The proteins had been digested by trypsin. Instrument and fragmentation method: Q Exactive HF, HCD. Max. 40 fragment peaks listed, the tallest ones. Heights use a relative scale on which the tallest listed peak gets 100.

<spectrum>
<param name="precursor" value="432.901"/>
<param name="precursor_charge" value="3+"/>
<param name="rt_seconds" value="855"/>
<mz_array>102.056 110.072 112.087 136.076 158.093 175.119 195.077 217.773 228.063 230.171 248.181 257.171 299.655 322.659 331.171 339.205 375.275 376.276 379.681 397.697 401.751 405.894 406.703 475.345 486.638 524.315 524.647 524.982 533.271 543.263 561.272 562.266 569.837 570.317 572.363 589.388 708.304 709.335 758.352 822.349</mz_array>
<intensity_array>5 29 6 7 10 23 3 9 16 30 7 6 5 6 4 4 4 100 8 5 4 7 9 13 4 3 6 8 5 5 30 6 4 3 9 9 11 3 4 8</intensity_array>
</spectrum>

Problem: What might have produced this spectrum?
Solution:
#1 (+229.16)-SDEM(+15.99)NVK(+229.16) (99%)

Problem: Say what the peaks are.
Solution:
m/z 376.28: y1
m/z 475.35: y2
m/z 589.39: y3
m/z 561.27: b3
m/z 708.30: b4
m/z 822.35: b5
m/z 572.36: y3-NH3
m/z 543.26: b3-H2O
m/z 758.35: b5-CH4SO
m/z 102.06: Imm-E
m/z 230.17: tag ion